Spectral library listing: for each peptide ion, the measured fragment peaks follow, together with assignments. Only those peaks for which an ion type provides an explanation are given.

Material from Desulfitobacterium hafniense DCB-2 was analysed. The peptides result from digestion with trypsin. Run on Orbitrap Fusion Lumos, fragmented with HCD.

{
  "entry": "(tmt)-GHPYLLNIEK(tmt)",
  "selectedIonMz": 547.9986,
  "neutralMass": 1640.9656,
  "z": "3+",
  "peaks": [
  {"mz": 424.253, "intensity": 100, "assignment": "b2"},
  {"mz": 505.322, "intensity": 42, "assignment": "y2"},
  {"mz": 342.689, "intensity": 31, "assignment": "b4²⁺"},
  {"mz": 230.172, "intensity": 27, "assignment": "whole tag"},
  {"mz": 376.278, "intensity": 26, "assignment": "y1"},
  {"mz": 732.450, "intensity": 26, "assignment": "y4"},
  {"mz": 233.130, "intensity": 24, "assignment": "int PY-CO"},
  {"mz": 235.120, "intensity": 22, "assignment": "int HP"},
  {"mz": 110.072, "intensity": 20, "assignment": "immonium H"},
  {"mz": 396.258, "intensity": 19, "assignment": "a2"},
  {"mz": 399.232, "intensity": 16, "assignment": "b5²⁺"},
  {"mz": 618.406, "intensity": 15, "assignment": "y3"},
  {"mz": 684.371, "intensity": 15, "assignment": "b4"},
  {"mz": 287.193, "intensity": 12, "assignment": "b1"},
  {"mz": 845.534, "intensity": 11, "assignment": "y5"},
  {"mz": 261.157, "intensity": 11, "assignment": "b3²⁺"},
  {"mz": 261.125, "intensity": 10, "assignment": "int PY"},
  {"mz": 797.455, "intensity": 7, "assignment": "b5"},
  {"mz": 487.311, "intensity": 7, "assignment": "y2-H2O"},
  {"mz": 715.423, "intensity": 7, "assignment": "y4-NH3"},
  {"mz": 200.140, "intensity": 6, "assignment": "int LN-CO"},
  {"mz": 656.376, "intensity": 6, "assignment": "a4"},
  {"mz": 228.136, "intensity": 5, "assignment": "int LN"},
  {"mz": 136.076, "intensity": 5, "assignment": "immonium Y"},
  {"mz": 374.210, "intensity": 4, "assignment": "int PYL"},
  {"mz": 769.460, "intensity": 4, "assignment": "a5"},
  {"mz": 212.630, "intensity": 4, "assignment": "b2²⁺"},
  {"mz": 207.125, "intensity": 4, "assignment": "int HP-CO"},
  {"mz": 958.619, "intensity": 4, "assignment": "y6"},
  {"mz": 521.307, "intensity": 4, "assignment": "b3"}
]
}
How sure: 0.99

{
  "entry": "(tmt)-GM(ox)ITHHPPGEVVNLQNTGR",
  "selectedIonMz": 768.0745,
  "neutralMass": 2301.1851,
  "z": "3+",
  "peaks": [
  {"mz": 110.072, "intensity": 100, "assignment": "immonium H"},
  {"mz": 1283.678, "intensity": 80, "assignment": "y12"},
  {"mz": 1380.730, "intensity": 76, "assignment": "y13"},
  {"mz": 721.424, "intensity": 58, "assignment": "b5-CH4SO"},
  {"mz": 584.365, "intensity": 54, "assignment": "b4-CH4SO"},
  {"mz": 284.126, "intensity": 41, "assignment": "int PGE"},
  {"mz": 901.490, "intensity": 38, "assignment": "y8"},
  {"mz": 1186.622, "intensity": 36, "assignment": "y11"},
  {"mz": 785.425, "intensity": 36, "assignment": "b5"},
  {"mz": 802.421, "intensity": 33, "assignment": "y7"},
  {"mz": 690.868, "intensity": 32, "assignment": "y13²⁺"},
  {"mz": 1000.557, "intensity": 31, "assignment": "y9"},
  {"mz": 648.369, "intensity": 27, "assignment": "b4"},
  {"mz": 688.378, "intensity": 23, "assignment": "y6"},
  {"mz": 383.195, "intensity": 22, "assignment": "int PGEV"},
  {"mz": 642.345, "intensity": 20, "assignment": "y12²⁺"},
  {"mz": 1363.708, "intensity": 18, "assignment": "y13-NH3"},
  {"mz": 235.120, "intensity": 17, "assignment": "int HP"},
  {"mz": 858.480, "intensity": 15, "assignment": "b6-CH4SO"},
  {"mz": 381.179, "intensity": 15, "assignment": "int PPGE"},
  {"mz": 434.231, "intensity": 14, "assignment": "b2"},
  {"mz": 483.315, "intensity": 14, "assignment": "b3-CH4SO"},
  {"mz": 757.425, "intensity": 14, "assignment": "a5"},
  {"mz": 175.120, "intensity": 13, "assignment": "y1"},
  {"mz": 230.172, "intensity": 12, "assignment": "whole tag"},
  {"mz": 155.082, "intensity": 9, "assignment": "int PG"}
]
}
How sure: 0.99